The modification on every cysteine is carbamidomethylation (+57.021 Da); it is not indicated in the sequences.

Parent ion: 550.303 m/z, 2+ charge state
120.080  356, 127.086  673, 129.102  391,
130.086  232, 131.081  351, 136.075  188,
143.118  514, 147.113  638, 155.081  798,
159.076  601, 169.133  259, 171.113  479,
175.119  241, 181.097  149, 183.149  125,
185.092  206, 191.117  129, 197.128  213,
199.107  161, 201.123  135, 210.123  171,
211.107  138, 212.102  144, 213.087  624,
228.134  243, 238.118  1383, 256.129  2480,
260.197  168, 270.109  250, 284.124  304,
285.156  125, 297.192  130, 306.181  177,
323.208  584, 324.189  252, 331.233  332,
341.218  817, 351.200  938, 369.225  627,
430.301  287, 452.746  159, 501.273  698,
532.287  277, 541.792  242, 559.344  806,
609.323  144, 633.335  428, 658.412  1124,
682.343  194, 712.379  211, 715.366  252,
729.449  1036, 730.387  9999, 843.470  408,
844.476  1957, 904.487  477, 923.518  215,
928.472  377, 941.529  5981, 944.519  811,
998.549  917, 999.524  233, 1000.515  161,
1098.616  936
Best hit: TGPDAVEVALK
P(correct): 0.99
Molecular formula: C48H82N12O17; Theoretical neutral mass: 1098.5921 Da; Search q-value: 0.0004; Measured neutral mass: 1098.591 Da; Stretches of unproven order: none
Peak identities: 127.086: internal GP-CO; 129.102: y1-H2O; 130.086: y1-NH3; 131.081: a2; 143.118: internal AV-CO; 147.113: y1; 155.081: internal GP; 159.076: b2; 171.113: internal AV; 185.092: internal PD-CO; 213.087: internal PD; 228.134: a3; 238.118: b3-H2O; 256.129: b3; 260.197: y2; 270.109: internal GPD; 284.124: internal PDA; 331.233: y3; 430.301: y4; 541.792: p-NH3++; 559.344: y5; 658.412: y6; 729.449: y7; 844.476: y8; 923.518: y9-H2O; 941.529: y9; 998.549: y10

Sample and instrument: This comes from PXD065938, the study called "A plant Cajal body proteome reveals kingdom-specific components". Taxon: Nicotiana benthamiana. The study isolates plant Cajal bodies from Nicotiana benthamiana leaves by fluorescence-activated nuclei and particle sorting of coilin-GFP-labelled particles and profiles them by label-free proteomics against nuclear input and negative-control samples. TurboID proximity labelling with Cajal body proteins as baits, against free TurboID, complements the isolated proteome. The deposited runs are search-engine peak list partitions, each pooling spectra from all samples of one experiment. Digestion: trypsin. Where isotope peaks gave a fragment's charge, it was converted to its singly charged m/z.